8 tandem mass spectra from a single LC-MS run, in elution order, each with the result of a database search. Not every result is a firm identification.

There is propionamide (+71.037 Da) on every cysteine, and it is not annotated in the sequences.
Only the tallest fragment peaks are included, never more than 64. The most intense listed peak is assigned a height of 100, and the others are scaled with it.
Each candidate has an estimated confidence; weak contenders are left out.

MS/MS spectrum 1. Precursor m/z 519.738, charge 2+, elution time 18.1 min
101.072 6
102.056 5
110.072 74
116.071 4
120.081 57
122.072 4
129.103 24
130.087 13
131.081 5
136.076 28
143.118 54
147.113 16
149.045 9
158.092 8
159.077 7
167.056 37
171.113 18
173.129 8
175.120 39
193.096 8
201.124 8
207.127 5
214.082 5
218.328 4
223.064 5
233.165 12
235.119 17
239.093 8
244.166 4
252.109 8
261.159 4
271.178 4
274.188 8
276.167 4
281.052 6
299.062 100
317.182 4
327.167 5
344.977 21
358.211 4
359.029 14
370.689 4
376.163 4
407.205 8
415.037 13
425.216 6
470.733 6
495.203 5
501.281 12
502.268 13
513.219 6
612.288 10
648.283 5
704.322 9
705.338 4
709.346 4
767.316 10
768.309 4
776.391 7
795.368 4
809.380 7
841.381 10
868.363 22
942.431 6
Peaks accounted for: none
Call: no reliable match

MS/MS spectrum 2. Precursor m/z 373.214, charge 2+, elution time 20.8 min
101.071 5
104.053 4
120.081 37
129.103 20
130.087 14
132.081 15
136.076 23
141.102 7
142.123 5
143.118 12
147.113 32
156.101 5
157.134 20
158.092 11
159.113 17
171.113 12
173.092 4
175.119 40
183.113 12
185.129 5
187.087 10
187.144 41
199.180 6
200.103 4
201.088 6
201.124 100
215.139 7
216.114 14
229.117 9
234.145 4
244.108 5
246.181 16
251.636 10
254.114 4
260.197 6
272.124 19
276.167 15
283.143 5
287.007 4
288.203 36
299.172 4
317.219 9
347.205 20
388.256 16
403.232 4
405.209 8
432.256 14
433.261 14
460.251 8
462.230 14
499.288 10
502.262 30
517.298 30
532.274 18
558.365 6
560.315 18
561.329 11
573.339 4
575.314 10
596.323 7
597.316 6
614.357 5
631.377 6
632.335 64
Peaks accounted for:
ion	m/z
y1 +R	175.119
y3 +TA	347.205
y4 +D	462.230
y5 +L	575.314
y6 +G	632.335
b2 +IG	171.113
y1-NH3	158.092
a2	143.118
Call: IGLDTAR (prob. 85%)
Calculated mass: 744.4130 Da
Share of listed intensity explained: 19%
Cleavages seen: 5 of 6
Order not fixed by the main ion series: T5-A6

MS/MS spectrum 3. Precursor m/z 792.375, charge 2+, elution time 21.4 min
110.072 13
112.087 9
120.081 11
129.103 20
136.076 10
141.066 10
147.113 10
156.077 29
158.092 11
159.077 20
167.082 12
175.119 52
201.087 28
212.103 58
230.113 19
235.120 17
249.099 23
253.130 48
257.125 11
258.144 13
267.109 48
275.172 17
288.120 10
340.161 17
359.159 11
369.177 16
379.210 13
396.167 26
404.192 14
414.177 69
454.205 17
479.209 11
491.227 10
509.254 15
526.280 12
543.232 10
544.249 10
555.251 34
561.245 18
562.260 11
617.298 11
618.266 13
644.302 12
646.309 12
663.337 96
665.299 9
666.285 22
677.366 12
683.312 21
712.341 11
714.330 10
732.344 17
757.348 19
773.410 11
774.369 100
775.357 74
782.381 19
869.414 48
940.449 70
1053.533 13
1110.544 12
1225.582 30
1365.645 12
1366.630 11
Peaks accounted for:
ion	m/z
y1 +K	147.113
y7	732.344
y8 +H	869.414
y11 +EAR	1225.582
b3 +DKD	359.159
y1-H2O	129.103
y2-H2O	258.144
y7-H2O	714.330
H immonium	110.072
R-NH3 immonium	112.087
Call: DKDEARHAAAQDEK (prob. 25%)

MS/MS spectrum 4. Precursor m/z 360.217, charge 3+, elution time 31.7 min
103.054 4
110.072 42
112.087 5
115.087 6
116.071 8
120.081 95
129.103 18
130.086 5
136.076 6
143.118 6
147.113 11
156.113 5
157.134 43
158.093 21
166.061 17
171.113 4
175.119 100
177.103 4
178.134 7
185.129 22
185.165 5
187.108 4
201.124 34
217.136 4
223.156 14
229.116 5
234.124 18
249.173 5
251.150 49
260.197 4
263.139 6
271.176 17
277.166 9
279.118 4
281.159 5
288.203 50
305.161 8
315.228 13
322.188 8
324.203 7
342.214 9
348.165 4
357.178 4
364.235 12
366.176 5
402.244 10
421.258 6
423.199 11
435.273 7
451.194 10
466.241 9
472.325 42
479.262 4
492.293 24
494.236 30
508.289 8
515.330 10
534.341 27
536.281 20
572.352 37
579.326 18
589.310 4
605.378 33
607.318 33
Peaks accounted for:
ion	m/z
y1 +R	175.119
y2 +L	288.203
y4 +LA	472.325
b2 +IH	251.150
b3 +L	364.235
b4 +D	479.262
b5 +G	536.281
b6 +A	607.318
y1-NH3	158.093
y2-NH3	271.176
y3-NH3	342.214
b6-H2O	589.310
a2	223.156
a5	508.289
a6	579.326
internal LDGA	357.178
internal HLD	366.176
internal HLDG	423.199
H immonium	110.072
R-NH3 immonium	112.087
Call: IHLDGALALR (prob. 95%)
Calculated mass: 1077.6295 Da
Share of listed intensity explained: 44%
Cleavages seen: 7 of 9
Order not fixed by the main ion series: I1-H2, L7-A8

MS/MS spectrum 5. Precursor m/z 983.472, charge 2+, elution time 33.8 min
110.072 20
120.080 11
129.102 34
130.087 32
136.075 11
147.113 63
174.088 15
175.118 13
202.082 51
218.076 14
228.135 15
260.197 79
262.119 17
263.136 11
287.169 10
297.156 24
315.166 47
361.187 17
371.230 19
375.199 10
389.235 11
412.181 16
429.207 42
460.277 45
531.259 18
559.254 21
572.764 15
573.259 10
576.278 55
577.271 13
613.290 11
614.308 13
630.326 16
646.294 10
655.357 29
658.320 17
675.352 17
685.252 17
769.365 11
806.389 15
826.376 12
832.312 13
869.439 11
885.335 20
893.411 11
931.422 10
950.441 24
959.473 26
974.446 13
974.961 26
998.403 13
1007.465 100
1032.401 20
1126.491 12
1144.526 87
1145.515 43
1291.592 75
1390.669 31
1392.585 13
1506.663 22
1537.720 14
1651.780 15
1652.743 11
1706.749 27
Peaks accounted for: none
Call: not identified

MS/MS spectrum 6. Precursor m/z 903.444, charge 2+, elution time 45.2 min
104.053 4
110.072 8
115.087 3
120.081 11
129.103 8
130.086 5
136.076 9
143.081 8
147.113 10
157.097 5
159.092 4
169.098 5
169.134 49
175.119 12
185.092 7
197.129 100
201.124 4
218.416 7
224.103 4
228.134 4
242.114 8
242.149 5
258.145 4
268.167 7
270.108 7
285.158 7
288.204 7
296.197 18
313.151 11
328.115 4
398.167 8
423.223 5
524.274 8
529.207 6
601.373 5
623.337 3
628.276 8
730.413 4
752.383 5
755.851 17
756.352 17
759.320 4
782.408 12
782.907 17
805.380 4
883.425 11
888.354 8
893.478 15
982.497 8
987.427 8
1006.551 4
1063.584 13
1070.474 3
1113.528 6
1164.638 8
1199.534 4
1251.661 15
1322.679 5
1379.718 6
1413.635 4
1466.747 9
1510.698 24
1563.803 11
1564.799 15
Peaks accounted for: none
Call: no reliable match
A peptide near this m/z would explain some peaks: AAVPSGASTGIYEALELR [z=2] - b2 143.081, y1 175.119, b3 242.149, y2 288.204, y6 730.413, y7 893.478, y8 1006.551, y9 1063.584, y11 1251.661, y13 1379.718, y14 1466.747, y15 1563.803

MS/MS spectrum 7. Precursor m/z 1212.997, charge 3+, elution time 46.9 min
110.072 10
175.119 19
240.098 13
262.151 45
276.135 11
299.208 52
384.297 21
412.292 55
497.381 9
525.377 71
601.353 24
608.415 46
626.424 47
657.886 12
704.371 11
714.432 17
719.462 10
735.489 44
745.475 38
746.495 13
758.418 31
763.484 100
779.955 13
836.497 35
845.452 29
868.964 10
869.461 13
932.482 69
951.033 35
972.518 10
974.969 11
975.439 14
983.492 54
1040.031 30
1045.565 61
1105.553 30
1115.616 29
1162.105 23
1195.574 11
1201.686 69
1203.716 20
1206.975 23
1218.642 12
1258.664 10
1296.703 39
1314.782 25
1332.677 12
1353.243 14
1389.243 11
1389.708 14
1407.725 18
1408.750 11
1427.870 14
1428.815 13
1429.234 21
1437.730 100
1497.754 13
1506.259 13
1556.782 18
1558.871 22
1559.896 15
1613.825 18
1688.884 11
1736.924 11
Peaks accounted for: none
Call: no reliable match

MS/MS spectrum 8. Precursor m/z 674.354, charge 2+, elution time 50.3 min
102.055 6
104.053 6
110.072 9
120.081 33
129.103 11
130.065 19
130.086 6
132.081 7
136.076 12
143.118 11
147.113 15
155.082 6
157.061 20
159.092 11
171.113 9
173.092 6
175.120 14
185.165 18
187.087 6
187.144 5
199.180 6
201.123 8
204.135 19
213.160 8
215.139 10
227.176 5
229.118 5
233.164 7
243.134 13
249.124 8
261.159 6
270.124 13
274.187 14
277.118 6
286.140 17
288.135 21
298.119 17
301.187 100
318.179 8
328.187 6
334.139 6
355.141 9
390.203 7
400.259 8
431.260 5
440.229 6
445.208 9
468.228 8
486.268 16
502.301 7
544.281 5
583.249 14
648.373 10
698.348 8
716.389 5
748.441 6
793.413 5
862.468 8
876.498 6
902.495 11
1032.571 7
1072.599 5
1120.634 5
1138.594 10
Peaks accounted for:
ion	m/z
y1 +K	147.113
y2 +G	204.135
y3 +P	301.187
y4 +V	400.259
y6 +FT	648.373
y8 +DV	862.468
y10 +GL	1032.571
y1-H2O	129.103
y1-NH3	130.086
b2-H2O	298.119
b3-H2O	355.141
b4-H2O	468.228
b5-H2O	583.249
a1	102.055
a2	288.135
internal GL-CO	143.118
internal PG	155.082
internal GL	171.113
internal TV	201.123
internal LD	229.118
internal FT	249.124
internal GLD	286.140
internal LDV	328.187
F immonium	120.081
W immonium	159.092
Call: EWGLDVFTVPGK (prob. 98%)
Calculated mass: 1346.6871 Da
Share of listed intensity explained: 53%
Cleavages seen: 7 of 11
Order not fixed by the main ion series: E1-W2, G3-L4, D5-V6, F7-T8

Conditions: Peptides were generated by digestion with trypsin. The peptides were measured on Q Exactive.